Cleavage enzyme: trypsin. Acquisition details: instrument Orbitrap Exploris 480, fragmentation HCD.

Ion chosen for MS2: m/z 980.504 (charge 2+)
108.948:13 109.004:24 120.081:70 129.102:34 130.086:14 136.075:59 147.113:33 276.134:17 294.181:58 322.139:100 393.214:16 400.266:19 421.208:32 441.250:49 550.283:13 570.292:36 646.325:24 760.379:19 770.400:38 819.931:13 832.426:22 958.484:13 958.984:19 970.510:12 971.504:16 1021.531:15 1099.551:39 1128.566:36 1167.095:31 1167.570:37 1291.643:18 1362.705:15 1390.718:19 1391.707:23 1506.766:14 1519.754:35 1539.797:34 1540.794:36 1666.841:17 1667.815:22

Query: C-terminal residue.
Lysine, K.

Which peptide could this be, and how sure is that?
TGYVPGRTPAQYVEFFK (confidence 99%)

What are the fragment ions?
y1 +K at 147.113, y2 +F at 294.181, y3 +F at 441.250, y4 +E at 570.292, y13 at 1539.797, y13++ at 770.400, y14++ +V at 819.931, b3 +TGY at 322.139, b4 +V at 421.208, b8 at 832.426, b12 at 1291.643, b12++ at 646.325, b13 +V at 1390.718, b14 +E at 1519.754, b14++ at 760.379, y1-H2O at 129.102, y1-NH3 at 130.086, a4 at 393.214, p-H2O++ at 971.504, F immonium at 120.081, Y immonium at 136.075, y13 iso1 at 1540.794

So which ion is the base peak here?
The identity of the m/z 322.139 peak is b3: the first 3 residues (TGY), charge 1+.

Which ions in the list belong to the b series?
b3, b4, b8, b12, b13 and b14.

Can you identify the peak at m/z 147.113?
The peak at m/z 147.113 is the ion y1, which here means the last residue (K), charge 1+.